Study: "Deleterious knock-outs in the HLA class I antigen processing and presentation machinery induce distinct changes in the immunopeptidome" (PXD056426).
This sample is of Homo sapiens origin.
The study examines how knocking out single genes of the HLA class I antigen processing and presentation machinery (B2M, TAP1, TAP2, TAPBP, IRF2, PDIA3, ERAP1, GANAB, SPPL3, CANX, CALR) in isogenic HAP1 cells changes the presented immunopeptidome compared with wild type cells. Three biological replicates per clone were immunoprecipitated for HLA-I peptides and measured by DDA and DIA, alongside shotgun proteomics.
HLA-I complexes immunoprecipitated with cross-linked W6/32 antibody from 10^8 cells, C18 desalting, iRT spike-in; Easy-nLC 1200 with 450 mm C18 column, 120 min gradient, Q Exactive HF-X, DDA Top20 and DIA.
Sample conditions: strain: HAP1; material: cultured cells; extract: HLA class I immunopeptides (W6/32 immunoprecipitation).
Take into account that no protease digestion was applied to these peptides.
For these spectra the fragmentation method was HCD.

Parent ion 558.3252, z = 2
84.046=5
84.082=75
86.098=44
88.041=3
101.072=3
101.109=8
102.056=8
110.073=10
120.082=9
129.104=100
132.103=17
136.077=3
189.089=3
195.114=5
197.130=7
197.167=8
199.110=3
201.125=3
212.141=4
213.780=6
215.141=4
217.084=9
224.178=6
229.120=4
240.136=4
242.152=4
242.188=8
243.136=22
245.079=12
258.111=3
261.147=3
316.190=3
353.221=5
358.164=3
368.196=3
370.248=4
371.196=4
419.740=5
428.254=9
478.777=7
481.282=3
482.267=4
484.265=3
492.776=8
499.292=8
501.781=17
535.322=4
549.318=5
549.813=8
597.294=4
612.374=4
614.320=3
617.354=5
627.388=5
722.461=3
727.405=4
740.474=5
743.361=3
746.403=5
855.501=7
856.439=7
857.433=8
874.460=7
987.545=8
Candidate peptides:
  KLQEKLDEL [99%]
Monoisotopic mass: 1114.6234 Da; Precursor mass error: +11.2 ppm; Bonds covered: 8 of 8; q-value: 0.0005; Source protein: Peroxynitrite isomerase THAP4 (THAP4, Q8WY91); Residues: 389-397; Residues whose order the peaks leave open: none
Fragment ions:
132.10: y1
261.15: y2
617.35: y5
746.40: y6
874.46: y7
987.55: y8
242.19: b2
370.25: b3
499.29: b4
627.39: b5
740.47: b6
855.50: b7
428.25: b7^2+
492.78: b8^2+
243.14: y2-18
358.16: y3-18
857.43: y7-17
224.18: b2-18
353.22: b3-17
481.28: b4-18
482.27: b4-17
722.46: b6-18
419.74: b7-17^2+
484.27: b8-17^2+
101.11: a1
549.32: precursor-18^2+
549.81: precursor-17^2+
371.20: internal LQE
84.05: imm E-18
84.08: imm K-17
86.10: imm L/I
88.04: imm D
101.07: imm Q
102.06: imm E